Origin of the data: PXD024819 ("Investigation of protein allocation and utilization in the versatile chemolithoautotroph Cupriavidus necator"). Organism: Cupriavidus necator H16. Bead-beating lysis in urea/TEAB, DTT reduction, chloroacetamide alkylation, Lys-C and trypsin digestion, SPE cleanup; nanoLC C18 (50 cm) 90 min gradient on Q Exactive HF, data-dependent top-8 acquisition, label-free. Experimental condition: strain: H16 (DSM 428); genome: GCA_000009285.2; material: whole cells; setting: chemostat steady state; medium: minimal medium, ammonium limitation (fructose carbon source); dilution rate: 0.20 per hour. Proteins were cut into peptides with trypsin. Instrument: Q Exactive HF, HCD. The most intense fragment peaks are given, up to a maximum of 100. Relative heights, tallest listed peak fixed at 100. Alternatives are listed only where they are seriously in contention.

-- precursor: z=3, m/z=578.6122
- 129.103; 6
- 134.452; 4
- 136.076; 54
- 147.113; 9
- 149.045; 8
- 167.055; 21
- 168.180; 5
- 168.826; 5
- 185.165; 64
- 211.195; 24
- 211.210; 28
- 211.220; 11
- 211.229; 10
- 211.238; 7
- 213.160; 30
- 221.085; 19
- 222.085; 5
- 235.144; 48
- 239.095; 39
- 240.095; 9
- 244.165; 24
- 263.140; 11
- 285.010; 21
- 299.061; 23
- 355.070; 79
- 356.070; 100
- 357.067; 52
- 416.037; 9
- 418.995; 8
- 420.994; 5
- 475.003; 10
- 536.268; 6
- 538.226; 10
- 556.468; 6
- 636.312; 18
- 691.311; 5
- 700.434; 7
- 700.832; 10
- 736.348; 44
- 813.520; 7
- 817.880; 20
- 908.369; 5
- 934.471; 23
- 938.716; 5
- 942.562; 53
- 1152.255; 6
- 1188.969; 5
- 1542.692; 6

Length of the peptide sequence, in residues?
Its length is 15 residues.

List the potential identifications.
VYAEAEHPHEAQQPK
Confidence: high, 99%

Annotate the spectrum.
ion	m/z
y1-H2O	129.103
Imm-Y	136.076
y1	147.113
a2	235.144
y2	244.165
b2	263.140
y9²⁺	536.268
y11²⁺	636.312
internal-PHEAQQ	691.311
y12²⁺	700.832
y13²⁺	736.348
y14²⁺	817.880
y8	934.471

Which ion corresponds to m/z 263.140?
The identity of the m/z 263.140 peak is b2: the first 2 residues (VY), charge 1+.

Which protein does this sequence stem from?
Large ribosomal subunit protein uL13 (rplM, Q0KED9), residues 124 to 138.

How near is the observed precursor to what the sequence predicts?
Calculated m/z: 578.6129; error: -1.2 ppm.

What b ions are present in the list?
b2.